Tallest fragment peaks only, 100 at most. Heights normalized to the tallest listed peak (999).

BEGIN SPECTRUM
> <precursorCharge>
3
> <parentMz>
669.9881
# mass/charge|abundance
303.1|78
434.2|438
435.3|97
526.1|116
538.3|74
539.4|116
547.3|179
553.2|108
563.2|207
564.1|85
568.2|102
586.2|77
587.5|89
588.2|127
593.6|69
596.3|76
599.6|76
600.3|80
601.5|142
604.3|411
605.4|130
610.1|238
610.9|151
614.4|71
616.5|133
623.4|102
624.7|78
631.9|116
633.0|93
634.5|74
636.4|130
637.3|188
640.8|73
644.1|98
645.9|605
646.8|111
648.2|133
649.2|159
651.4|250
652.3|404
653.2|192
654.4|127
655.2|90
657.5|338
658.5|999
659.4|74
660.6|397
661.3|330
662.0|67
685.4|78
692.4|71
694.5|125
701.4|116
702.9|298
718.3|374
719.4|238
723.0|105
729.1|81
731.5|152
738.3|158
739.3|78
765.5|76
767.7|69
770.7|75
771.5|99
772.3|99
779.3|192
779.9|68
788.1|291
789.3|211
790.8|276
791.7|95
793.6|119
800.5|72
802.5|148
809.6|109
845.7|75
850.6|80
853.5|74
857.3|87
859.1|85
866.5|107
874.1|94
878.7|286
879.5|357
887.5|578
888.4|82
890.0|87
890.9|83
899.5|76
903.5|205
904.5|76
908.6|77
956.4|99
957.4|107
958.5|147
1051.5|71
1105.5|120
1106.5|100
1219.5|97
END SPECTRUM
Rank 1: AYGIEHWTFNANGLMQR
P(correct): 0.99
Calculated mass: 2006.9421 Da | Error: +0.2 ppm | Explained intensity: 32% | Bond coverage: 11 of 16 | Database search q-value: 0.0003
Fragment assignments:
- 303.1: y2
- 434.2: y3
- 435.3: y3 M+1
- 547.3: y4
- 553.2: b9(2+)
- 604.3: y5
- 605.4: y5 M+1
- 645.9: b11(2+)
- 701.4: y6-NH3
- 702.9: b12(2+)
- 718.3: y6
- 731.5: b13(2+)
- 738.3: y12(2+)
- 788.1: b14(2+)
- 802.5: y13(2+)
- 853.5: b15(2+)
- 859.1: y14(2+)
- 887.5: y15(2+)
- 903.5: y8
- 904.5: y8 M+1
- 908.6: b16-H2O(2+)
- 1105.5: b9
- 1106.5: b9 M+1
- 1219.5: b10

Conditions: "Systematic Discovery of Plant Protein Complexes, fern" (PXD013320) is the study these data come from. Species of origin: Ceratopteris richardii. Sample details: run type: fraction series; material: frond extract; extract: native extract, size exclusion chromatography. Proteins were cut into peptides with trypsin. Instrument | Orbitrap Fusion. The fragment scans are low resolution (about ±0.5 m/z).